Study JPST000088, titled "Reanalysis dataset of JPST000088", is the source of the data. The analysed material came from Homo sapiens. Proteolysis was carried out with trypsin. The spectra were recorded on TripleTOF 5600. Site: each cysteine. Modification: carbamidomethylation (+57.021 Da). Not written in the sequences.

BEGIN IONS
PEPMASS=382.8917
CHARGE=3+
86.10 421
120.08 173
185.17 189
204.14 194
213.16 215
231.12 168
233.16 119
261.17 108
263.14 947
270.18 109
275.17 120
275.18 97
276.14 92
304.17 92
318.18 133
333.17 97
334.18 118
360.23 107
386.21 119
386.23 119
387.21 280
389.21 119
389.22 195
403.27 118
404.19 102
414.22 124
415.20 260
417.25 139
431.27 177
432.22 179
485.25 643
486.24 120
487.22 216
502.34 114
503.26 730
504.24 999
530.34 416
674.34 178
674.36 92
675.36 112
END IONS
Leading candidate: LVFLGLDNAGK 99%
PTMs: none | Mass error: +7.7 ppm | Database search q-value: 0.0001 | Measured neutral mass: 1145.653 Da | Stretches of unproven order: L1-V2, G10-K11
Fragment annotation: {"204.14": "y2", "275.17": "y3", "389.21": "y4", "504.24": "y5", "674.34": "y7", "213.16": "b2", "360.23": "b3", "530.34": "b5", "487.22": "y5-NH3", "185.17": "a2", "502.34": "a5", "417.25": "internal VFLG", "86.10": "Imm-L/I", "120.08": "Imm-F"}